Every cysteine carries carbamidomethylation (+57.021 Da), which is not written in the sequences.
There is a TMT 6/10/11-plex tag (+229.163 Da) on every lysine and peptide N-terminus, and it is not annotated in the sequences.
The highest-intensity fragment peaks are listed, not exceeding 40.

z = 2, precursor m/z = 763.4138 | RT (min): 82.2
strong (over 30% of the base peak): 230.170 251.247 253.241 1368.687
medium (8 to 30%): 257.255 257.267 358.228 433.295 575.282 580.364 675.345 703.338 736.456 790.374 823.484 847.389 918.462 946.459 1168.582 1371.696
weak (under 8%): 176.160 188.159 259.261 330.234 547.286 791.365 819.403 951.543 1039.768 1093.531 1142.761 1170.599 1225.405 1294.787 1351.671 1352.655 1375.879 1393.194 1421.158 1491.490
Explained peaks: 433.295 (y2), 580.364 (y3), 736.456 (y5), 823.484 (y6), 951.543 (y7), 1168.582 (y9), 358.228 (b1), 575.282 (b3), 703.338 (b4), 790.374 (b5), 847.389 (b6), 946.459 (b7), 1093.531 (b8), 330.234 (a1), 547.286 (a3), 675.345 (a4), 918.462 (a7), 230.170 (cleaved tag)
Best hit: QGCQSGVFGK
How sure: firm, 99%
Other candidates: -
Molecular formula: C60[13C]8H110N16[15N]2O19S
Calculated monoisotopic mass: 1524.8124 Da
Error: +0.4 ppm
Matched intensity: 43%
Backbone bonds with an ion: 7 of 9
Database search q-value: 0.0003
Source protein: H-type lectin domain-containing protein (MGAL_10B047579, A0A8B6G3S5)
Location: 61-70
Protein's organism: Mytilus galloprovincialis
Precursor neutral mass: 1524.813 Da

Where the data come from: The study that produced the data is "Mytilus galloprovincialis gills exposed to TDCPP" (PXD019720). Taxon: Mytilus galloprovincialis. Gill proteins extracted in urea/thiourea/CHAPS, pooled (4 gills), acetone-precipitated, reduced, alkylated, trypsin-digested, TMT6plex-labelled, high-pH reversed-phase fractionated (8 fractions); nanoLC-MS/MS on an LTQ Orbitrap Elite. Sample conditions: run type: fraction series; material: gills; mixed conditions: control, solvent control (acetone) and TDCPP 10 µg/L at 7 and 28 days; extract: high pH reversed-phase peptide fraction; fraction: fraction 6. Proteins were subjected to digestion with trypsin. Note that the instrument was LTQ Orbitrap Elite.